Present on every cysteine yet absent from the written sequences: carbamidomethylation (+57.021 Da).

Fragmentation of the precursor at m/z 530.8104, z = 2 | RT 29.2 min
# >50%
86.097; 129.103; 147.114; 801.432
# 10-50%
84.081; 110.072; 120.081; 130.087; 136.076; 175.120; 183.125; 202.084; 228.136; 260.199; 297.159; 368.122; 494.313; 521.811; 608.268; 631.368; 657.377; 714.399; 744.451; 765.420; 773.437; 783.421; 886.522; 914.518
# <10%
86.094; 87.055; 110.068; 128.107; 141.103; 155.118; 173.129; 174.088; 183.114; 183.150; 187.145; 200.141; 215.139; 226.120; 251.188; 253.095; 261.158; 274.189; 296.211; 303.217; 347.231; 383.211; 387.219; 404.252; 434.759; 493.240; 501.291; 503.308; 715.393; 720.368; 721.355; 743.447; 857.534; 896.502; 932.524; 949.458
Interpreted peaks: 147.114 y1, 260.199 y2, 347.231 y3, 404.252 y4, 765.420 y7, 383.211 y7++, 183.125 b1, 296.211 b2, 494.313 b4, 657.377 b5, 714.399 b6, 801.432 b7, 914.518 b8, 129.103 y1-H2O, 130.087 y1-NH3, 783.421 b7-H2O, 896.502 b8-H2O, 773.437 a7, 886.522 a8, 521.811 parent-H2O++, 84.081 immonium K-NH3, 86.097 immonium L/I, 136.076 immonium Y
Sequence: [+26.0157]-RIPTYGSLK
Assignment confidence: 45%
Not ruled out: [+26.0157]-RLPTYGSLK - 45%
Observed mass: 1059.606 Da

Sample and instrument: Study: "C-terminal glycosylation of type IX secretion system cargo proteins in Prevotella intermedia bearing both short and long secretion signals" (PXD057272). Sample organism: Prevotella intermedia ATCC 25611 = DSM 20706. Sample details: strain: ATCC 25611; medium: brain-heart infusion and tryptic soy broth with hemin, vitamin K and cysteine; time: 24 h growth. The enzyme used for digestion was trypsin. Data were collected on Orbitrap Fusion Lumos.